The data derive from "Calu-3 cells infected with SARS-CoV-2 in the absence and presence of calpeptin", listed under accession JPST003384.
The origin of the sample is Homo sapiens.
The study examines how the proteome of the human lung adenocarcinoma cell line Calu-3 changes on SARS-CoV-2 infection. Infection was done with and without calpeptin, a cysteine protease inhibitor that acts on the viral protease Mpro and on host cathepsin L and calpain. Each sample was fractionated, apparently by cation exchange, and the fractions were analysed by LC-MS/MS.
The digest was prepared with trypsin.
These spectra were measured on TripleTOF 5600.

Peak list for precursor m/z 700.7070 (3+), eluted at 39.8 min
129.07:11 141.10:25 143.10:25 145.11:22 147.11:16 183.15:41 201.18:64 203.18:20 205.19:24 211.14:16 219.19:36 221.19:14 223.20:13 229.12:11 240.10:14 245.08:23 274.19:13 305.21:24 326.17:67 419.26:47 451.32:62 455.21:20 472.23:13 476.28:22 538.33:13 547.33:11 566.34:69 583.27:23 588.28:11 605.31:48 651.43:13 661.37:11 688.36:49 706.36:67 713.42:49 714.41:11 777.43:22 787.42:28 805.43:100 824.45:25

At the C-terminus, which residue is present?
K = lysine.

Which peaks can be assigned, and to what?
451.32: y1 +K[+304.2054] | 566.34: y2 +D | 713.42: y3 +F | 419.26: b1 +[+304.2054]-N | 476.28: b2 +G | 605.31: b3 +E | 706.36: b4 +T | 805.43: b5 +V | 824.45: y4-17 | 588.28: b3-17 | 688.36: b4-18 | 787.42: b5-18 | 183.15: int. PI-28 | 211.14: int. PI | 229.12: int. ID | 245.08: int. DE | 326.17: int. PID

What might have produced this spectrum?
[+304.2054]-NGETVPIDEQFDK[+304.2054]
Confidence: 99%
Next best: none

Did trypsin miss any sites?
No, none.

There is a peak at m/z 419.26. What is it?
The peak at m/z 419.26 belongs to b1, i.e. the first residue (N), charge 1+.